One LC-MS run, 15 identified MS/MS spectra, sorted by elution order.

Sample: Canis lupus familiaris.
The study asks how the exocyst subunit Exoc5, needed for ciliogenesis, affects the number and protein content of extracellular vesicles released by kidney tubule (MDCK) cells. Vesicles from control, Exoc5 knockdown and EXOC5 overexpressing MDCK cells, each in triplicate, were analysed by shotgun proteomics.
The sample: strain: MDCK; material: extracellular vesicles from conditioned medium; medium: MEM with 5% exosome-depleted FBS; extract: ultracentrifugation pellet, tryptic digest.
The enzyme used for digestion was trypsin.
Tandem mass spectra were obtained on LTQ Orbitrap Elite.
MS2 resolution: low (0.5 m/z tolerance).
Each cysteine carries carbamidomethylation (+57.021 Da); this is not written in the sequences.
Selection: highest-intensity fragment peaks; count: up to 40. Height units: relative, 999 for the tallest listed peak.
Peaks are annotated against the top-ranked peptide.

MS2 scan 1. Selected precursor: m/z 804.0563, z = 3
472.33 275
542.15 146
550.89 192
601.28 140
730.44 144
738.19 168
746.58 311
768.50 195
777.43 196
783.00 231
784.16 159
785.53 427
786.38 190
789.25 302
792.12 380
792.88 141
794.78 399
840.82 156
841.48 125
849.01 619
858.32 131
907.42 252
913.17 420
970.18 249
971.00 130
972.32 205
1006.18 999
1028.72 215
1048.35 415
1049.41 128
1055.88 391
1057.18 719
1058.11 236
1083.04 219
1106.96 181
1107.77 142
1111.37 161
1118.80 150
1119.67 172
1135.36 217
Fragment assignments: 472.33 y4, 601.28 y5, 730.44 y6, 858.32 y7, 972.32 y8, 849.01 y15^2, 913.17 y16^2, 1006.18 y18^2, 1055.88 y19^2, 1119.67 y20^2, 840.82 b16^2, 970.18 b18^2, 1083.04 b20^2, 1118.80 b21^2
Rank 1: ATQVGEKPPKDESANQEEPEAR
Certainty: 0.99
Alternative assignments: none in contention
Formula: C99H160N30O40 | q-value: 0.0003 | Neutral mass: 2409.147 Da | Order taken from the database: A1-T2, G5-E6, P8-A14, P19-E20

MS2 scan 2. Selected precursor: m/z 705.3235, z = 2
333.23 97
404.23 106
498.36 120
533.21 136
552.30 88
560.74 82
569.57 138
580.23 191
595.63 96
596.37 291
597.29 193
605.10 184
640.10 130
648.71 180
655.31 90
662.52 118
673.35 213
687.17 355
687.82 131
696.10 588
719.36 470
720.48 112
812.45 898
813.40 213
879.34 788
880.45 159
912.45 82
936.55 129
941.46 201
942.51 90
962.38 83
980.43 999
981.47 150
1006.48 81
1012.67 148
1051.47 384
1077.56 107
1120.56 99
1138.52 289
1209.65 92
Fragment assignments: 333.23 y3, 404.23 y4, 533.21 y5, 719.36 y7, 879.34 y8, 980.43 y9, 1051.47 y10, 1138.52 y11, 1209.65 y12, 648.71 y13^2, 1006.48 b10, 1077.56 b11, 962.38 y9-H2O, 673.35 b7-H2O, 696.10 p-H2O^2, 720.48 y7 isotope, 880.45 y8 isotope, 981.47 y9 isotope
Rank 1: ISASATCGEEASAR
Certainty: 0.99
Alternative assignments: none in contention
Formula: C54H92N18O24S | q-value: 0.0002 | Neutral mass: 1408.632 Da | Order taken from the database: G8-E9, S12-R14

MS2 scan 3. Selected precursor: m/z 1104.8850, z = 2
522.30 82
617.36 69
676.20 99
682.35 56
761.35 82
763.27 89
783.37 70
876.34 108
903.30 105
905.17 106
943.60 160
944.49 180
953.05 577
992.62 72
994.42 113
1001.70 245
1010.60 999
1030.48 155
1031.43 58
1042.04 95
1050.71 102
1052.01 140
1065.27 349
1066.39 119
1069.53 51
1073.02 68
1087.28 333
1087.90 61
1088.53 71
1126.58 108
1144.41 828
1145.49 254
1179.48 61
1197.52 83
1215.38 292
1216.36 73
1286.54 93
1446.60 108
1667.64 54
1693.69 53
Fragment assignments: 522.30 y5, 682.35 y6, 783.37 y7, 943.60 y8, 1030.48 y9, 1087.28 y10, 1144.41 y11, 1215.38 y12, 1286.54 y13, 1446.60 y14, 1693.69 y16, 953.05 y18^2, 1010.60 y19^2, 676.20 b5, 763.27 b6, 994.42 b8, 1065.27 b9, 1179.48 b11, 1069.53 y10-H2O, 1126.58 y11-H2O, 1197.52 y12-H2O, 905.17 b7-H2O, 1031.43 y9 isotope, 1066.39 b9 isotope, 1145.49 y11 isotope, 1216.36 y12 isotope
Rank 1: (ac)-M(ox)DPNCSCAAGGSCTCAGSCK
Certainty: 0.99
Alternative assignments: none in contention
Formula: C79H129N27O35S6 | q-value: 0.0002 | From protein: Metallothionein-2 (MT2A, Q9XST5) | Neutral mass: 2207.755 Da | Order taken from the database: P3-N4, A16-K20

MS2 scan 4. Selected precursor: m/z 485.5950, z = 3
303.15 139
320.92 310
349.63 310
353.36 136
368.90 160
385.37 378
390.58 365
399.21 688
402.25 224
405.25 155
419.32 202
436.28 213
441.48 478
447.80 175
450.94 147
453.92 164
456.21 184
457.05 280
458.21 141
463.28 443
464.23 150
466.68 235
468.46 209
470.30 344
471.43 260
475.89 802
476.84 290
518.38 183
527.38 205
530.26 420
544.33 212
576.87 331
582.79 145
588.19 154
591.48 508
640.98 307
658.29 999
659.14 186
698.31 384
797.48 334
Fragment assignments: 303.15 y2, 402.25 y3, 530.26 y4, 658.29 y5, 456.21 y8^2, 591.48 y10^2, 544.33 b4, 698.31 b6, 349.63 b6^2, 797.48 b7, 399.21 b7^2, 463.28 b8^2, 527.38 b9^2, 576.87 b10^2, 640.98 b11^2, 518.38 b9-H2O^2, 659.14 y5 isotope
Rank 1: CIRNPGVQQVQR
Certainty: 0.99
Alternative assignments: none in contention
Formula: C59H103N23O18S | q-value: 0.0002 | Neutral mass: 1453.763 Da | Order taken from the database: C1-I2, R3-N4, P5-G6

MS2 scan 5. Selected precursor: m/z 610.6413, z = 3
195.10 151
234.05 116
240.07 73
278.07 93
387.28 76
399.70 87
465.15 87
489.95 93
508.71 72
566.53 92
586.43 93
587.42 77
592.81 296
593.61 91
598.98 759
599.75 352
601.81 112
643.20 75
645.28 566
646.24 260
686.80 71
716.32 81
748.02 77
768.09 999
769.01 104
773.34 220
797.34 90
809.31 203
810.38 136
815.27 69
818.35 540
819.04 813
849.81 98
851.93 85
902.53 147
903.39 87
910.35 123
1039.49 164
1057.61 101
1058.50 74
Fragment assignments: 645.28 y6, 773.34 y7, 902.53 y8, 508.71 y9^2, 686.80 y12^2, 768.09 y13^2, 818.35 y14^2, 195.10 b2, 716.32 b6, 815.27 b7, 465.15 b8^2, 1057.61 b9, 278.07 b3-H2O, 797.34 b7-H2O, 1039.49 b9-H2O, 646.24 y6 isotope, 903.39 y8 isotope, 1058.50 b9 isotope
Rank 1: GHTYEQVLEKPGSQEK
Certainty: 0.99
Alternative assignments: none in contention
Formula: C79H124N22O28 | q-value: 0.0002 | From protein: Uncharacterized protein (A0A8C0Q9Q5) | Neutral mass: 1828.902 Da | Order taken from the database: G1-H2, E5-Q6, P11-K16

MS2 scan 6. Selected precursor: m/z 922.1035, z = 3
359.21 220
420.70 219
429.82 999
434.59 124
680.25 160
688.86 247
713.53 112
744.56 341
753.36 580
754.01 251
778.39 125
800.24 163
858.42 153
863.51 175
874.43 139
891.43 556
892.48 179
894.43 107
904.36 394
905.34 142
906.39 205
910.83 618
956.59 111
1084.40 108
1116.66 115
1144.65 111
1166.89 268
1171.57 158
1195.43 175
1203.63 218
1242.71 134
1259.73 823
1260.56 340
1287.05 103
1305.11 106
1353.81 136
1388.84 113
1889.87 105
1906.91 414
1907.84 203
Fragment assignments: 359.21 y3, 858.42 y7, 429.82 y7^2, 688.86 y12^2, 753.36 y13^2, 1166.89 y22^2, 778.39 b7, 891.43 b8, 1144.65 b11, 1259.73 b12, 1906.91 b18, 1203.63 b22^2, 1171.57 y10-NH3, 744.56 y13-H2O^2, 874.43 b8-NH3, 1116.66 b21-H2O^2 or a11, 1287.05 b24-NH3^2 or b24-H2O^2, 892.48 b8 isotope, 1260.56 b12 isotope, 1907.84 b18 isotope
Rank 1: RFESNSGLPGVDESTSQDQSQRPSR
Certainty: 0.90
Alternative assignments: none in contention
Formula: C111H178N38O45 | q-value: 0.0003 | From protein: Tyrosine-protein phosphatase non-receptor type 13 (PTPN13, A0A8C0TY49) | Neutral mass: 2763.289 Da | Order taken from the database: R1-E3, S4-G7, P9-V11, S14-D18, Q19-R22, P23-R25

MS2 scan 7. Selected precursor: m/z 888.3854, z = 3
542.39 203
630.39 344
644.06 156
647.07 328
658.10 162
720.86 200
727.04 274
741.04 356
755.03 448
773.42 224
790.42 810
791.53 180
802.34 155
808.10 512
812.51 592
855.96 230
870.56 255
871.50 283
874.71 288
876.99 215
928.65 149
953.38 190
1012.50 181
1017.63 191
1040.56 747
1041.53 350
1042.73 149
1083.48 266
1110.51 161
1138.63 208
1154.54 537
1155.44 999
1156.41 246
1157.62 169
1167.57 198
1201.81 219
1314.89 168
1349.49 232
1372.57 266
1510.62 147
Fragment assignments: 630.39 y6, 790.42 y7, 953.38 y8, 1040.56 y9, 1155.44 y10, 647.07 y11^2, 1349.49 y12, 727.04 y20^3, 808.10 y23^3, 1012.50 b10, 1083.48 b11, 542.39 b11^2, 1154.54 b12, 658.10 b13^2, 755.03 b15^2, 812.51 b16^2, 855.96 b17^2, 1017.63 b19^2, 1201.81 b23^2, 773.42 y7-NH3, 791.53 y7 isotope, 1041.53 y9 isotope, 1156.41 y10 isotope
Rank 1: (ac)-AEAGDRGGQQAACGHDSYCSPLASR
Certainty: 0.90
Alternative assignments: none in contention
Formula: C105H163N37O41S2 | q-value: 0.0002 | From protein: Adenylosuccinate lyase (ADSL, A0A8I3P3A3) | Neutral mass: 2662.134 Da | Order taken from the database: A1-E2, A3-D5, R6-Q10, S20-A23, S24-R25

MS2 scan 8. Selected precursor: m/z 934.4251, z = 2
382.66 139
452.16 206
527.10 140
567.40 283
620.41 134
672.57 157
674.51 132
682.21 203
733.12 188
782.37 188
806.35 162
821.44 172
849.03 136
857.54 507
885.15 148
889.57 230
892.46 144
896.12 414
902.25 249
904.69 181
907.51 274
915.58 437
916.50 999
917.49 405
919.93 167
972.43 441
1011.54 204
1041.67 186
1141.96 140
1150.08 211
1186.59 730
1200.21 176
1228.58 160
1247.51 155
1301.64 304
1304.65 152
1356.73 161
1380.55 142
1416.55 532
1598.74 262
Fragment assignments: 452.16 y4, 567.40 y5, 682.21 y6, 896.12 y8, 1011.54 y9, 1356.73 y12, 1598.74 y14, 857.54 b7, 972.43 b8, 1186.59 b10, 1301.64 b11, 1416.55 b12
Rank 1: IRLEETDDVDDDYGGR
Certainty: 0.90
Alternative assignments: none in contention
Formula: C76H118N22O33 | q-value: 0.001 | From protein: Calpain-1 catalytic subunit (CAPN1, A0A8C0MRY6) | Neutral mass: 1866.836 Da | Order taken from the database: I1-R2, L3-E4, E5-D7, V9-D10, Y13-R16

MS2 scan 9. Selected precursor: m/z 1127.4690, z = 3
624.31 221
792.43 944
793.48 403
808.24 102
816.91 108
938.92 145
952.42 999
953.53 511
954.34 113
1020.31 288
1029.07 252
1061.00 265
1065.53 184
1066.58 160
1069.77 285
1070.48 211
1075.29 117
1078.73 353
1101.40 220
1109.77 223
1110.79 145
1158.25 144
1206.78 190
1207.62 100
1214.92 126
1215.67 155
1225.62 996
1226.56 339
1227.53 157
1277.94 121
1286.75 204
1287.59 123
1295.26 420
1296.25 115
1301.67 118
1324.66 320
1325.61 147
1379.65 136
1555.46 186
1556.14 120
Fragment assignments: 624.31 y6, 792.43 y8, 952.42 y9, 1065.53 y10, 1225.62 y11, 1324.66 y12, 1555.46 y28^2, 1301.67 b11, 816.91 b14^2, 1029.07 b18^2, 1078.73 b19^2, 1214.92 b21^2, 1295.26 b22^2, 793.48 y8 isotope, 953.53 y9 isotope, 1226.56 y11 isotope, 1325.61 y12 isotope
Rank 1: DRPCQNGGQCQDSESSSYVCICPAGFTGSR
Certainty: 0.90
Alternative assignments: none in contention
Formula: C133H206N44O52S4 | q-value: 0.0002 | Neutral mass: 3379.385 Da | Order taken from the database: D1-R2, P3-Q11, D12-E14, S15-Y18, P23-A24, G25-R30

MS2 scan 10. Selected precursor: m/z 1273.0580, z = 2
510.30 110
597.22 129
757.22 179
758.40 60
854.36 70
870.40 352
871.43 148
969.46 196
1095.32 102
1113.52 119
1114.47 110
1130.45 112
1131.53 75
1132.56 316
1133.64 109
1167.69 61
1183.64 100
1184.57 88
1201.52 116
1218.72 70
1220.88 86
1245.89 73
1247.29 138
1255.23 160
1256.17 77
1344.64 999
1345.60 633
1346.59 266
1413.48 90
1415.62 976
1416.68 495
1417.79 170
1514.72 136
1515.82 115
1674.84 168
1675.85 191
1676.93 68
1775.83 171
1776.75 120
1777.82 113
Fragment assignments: 510.30 y4, 597.22 y5, 757.22 y6, 870.40 y7, 969.46 y8, 1132.56 y9, 1344.64 y11, 1415.62 y12, 1514.72 y13, 1674.84 y14, 1775.83 y15, 1130.45 b9, 1201.52 b10, 1413.48 b12, 854.36 b7-NH3, 1113.52 b9-NH3, 758.40 y6 isotope, 1131.53 b9 isotope, 1133.64 y9 isotope, 1345.60 y11 isotope, 1416.68 y12 isotope, 1515.82 y13 isotope, 1776.75 y15 isotope
Rank 1: YFNCGQTCVAPDYVLCSPHTR
Certainty: 0.99
Alternative assignments: none in contention
Formula: C109H161N31O34S3 | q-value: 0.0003 | Neutral mass: 2544.101 Da | Order taken from the database: Y1-Q6, P11-D12, P18-R21

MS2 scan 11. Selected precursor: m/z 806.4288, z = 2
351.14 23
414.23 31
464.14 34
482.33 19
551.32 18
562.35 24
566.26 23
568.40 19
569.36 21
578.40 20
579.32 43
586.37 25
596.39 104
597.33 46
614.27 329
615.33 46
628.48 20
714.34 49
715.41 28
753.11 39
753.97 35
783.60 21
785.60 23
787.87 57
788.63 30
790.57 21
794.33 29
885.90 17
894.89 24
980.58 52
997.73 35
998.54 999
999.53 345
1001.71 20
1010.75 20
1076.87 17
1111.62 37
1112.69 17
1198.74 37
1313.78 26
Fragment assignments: 715.41 y6, 998.54 y9, 1111.62 y10, 1198.74 y11, 1313.78 y12, 414.23 b4, 586.37 a6, 596.39 y5-H2O or b6-H2O, 614.27 y5 or b6, 999.53 y9 isotope, 1112.69 y10 isotope
Rank 1: GQLDSIPVSTPLCPK
Certainty: 0.99
Alternative assignments: none in contention
Formula: C70H118N18O23S | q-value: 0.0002 | Neutral mass: 1610.843 Da | Order taken from the database: G1-L3, P7-S9, T10-K15

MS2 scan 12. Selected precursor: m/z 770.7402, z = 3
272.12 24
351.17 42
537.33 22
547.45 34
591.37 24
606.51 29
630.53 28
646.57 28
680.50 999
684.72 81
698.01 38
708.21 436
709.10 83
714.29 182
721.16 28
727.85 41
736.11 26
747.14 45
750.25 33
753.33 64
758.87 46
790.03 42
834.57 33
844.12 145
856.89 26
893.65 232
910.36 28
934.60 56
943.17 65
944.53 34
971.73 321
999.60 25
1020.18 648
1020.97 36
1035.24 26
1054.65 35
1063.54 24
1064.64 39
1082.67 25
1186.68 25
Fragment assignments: 698.01 y12^2, 844.12 y14^2, 893.65 y15^2, 943.17 y16^2, 1020.18 y18^2, 680.50 y18^3, 714.29 y19^3, 272.12 b3, 708.21 b14^2, 606.51 b7-H2O, 971.73 y17^2 or b18^2
Rank 1: GLTPGVVYEGQLISVQHYGHR
Certainty: 0.90
Alternative assignments: none in contention
Formula: C104H160N30O30 | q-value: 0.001 | From protein: Fibronectin (FN1, Q28275) | Neutral mass: 2309.199 Da | Order taken from the database: G1-L2, P4-G5, Y8-E9, G10-S14, V15-R21

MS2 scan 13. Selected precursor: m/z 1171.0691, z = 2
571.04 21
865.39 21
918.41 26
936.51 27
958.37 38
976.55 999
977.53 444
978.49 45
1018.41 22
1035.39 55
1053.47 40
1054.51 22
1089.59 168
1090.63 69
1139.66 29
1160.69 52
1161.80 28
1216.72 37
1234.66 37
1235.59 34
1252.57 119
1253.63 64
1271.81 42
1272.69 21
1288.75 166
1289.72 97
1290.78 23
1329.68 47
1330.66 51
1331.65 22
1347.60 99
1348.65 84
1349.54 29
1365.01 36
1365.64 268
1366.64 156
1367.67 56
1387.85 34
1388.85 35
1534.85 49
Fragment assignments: 976.55 y10, 1089.59 y11, 1160.69 y12, 1288.75 y13, 1387.85 y14, 1534.85 y15, 1053.47 b9, 1252.57 b11, 1365.64 b12, 1271.81 y13-NH3, 936.51 b8-H2O, 1035.39 b9-H2O, 1234.66 b11-H2O, 1347.60 b12-H2O, 977.53 y10 isotope, 1054.51 b9 isotope, 1090.63 y11 isotope, 1161.80 y12 isotope, 1253.63 b11 isotope, 1272.69 y13-NH3 isotope, 1289.72 y13 isotope, 1366.64 b12 isotope, 1388.85 y14 isotope
Rank 1: STAECEEFVQALPGSSSTSLLK
Certainty: 0.90
Alternative assignments: none in contention
Formula: C99H161N25O38S | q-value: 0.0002 | Neutral mass: 2340.124 Da | Order taken from the database: S1-E7, P13-K22

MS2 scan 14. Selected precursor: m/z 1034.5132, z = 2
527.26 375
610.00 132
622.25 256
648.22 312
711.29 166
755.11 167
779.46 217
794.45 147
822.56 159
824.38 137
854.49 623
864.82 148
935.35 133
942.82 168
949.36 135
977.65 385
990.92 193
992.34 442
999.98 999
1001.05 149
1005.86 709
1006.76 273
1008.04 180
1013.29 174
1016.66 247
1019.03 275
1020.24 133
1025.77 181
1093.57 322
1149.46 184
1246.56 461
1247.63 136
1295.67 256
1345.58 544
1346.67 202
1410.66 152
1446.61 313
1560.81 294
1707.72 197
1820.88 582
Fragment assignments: 622.25 y5, 822.56 y7, 1093.57 y9, 1295.67 y11, 648.22 y11^2, 1410.66 y12, 1246.56 b11, 1345.58 b12, 1446.61 b13, 1560.81 b14, 1707.72 b15, 854.49 b15^2, 1820.88 b16, 527.26 b5-H2O, 1025.77 p-H2O^2, 1247.63 b11 isotope, 1346.67 b12 isotope
Rank 1: (pyro)-QFQGTLDSDRDVTNFLTK
Certainty: 0.90
Alternative assignments: none in contention
Formula: C90H138N24O32 | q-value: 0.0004 | Neutral mass: 2067.012 Da | Order taken from the database: Q1-L6, S8-D9, R10-D11, T17-K18

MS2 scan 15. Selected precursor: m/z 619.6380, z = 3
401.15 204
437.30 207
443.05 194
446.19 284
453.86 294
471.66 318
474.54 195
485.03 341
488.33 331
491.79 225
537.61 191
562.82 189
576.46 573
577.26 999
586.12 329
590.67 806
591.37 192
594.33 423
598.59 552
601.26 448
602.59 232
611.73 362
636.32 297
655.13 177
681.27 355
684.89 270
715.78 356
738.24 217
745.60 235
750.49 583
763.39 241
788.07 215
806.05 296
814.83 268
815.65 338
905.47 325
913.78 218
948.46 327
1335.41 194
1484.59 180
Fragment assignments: 594.33 y5, 681.27 y6, 562.82 y10^2, 636.32 y11^2, 750.49 y13^2, 814.83 y14^2, 586.12 b5, 948.46 b8, 474.54 b8^2, 446.19 y8-H2O^2, 806.05 y14-H2O^2
Rank 1: DLEEVFKSDLSGNFEK
Certainty: 0.99
Alternative assignments: none in contention
Formula: C82H125N19O30 | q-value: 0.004 | Neutral mass: 1855.892 Da | Order taken from the database: D1-L2, E4-V5, K7-S8, D9-L10, G12-K16